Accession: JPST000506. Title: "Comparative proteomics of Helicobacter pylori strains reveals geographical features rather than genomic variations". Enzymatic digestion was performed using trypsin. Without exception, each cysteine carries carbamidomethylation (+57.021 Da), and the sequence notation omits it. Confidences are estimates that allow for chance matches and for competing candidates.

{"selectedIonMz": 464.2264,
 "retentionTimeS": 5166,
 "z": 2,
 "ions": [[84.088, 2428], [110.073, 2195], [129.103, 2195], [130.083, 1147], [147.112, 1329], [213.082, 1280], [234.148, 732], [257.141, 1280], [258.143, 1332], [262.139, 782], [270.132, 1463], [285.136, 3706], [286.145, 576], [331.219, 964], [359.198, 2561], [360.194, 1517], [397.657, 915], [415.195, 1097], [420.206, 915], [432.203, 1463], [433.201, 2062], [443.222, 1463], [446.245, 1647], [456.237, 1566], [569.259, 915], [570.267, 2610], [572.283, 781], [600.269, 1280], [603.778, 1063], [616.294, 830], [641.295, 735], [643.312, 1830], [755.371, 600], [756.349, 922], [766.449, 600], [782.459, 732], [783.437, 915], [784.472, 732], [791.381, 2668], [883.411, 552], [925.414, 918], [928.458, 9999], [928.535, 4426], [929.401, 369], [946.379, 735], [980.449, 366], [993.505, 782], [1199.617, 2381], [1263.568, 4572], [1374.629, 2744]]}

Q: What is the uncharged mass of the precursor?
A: By the relation M = (m/z − 1.00728) × 2, M is 926.438 Da.

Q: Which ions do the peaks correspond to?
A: 147.11 is y1 +K | 262.14 is y2 +D | 359.20 is y3 +P | 643.31 is y5 +FH | 285.14 is b2 +HF | 432.20 is b3 +F | 569.26 is b4 +H | 129.10 is y1-H2O | 257.14 is a2 | 110.07 is Imm-H

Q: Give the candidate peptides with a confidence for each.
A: HFFHPDK 95%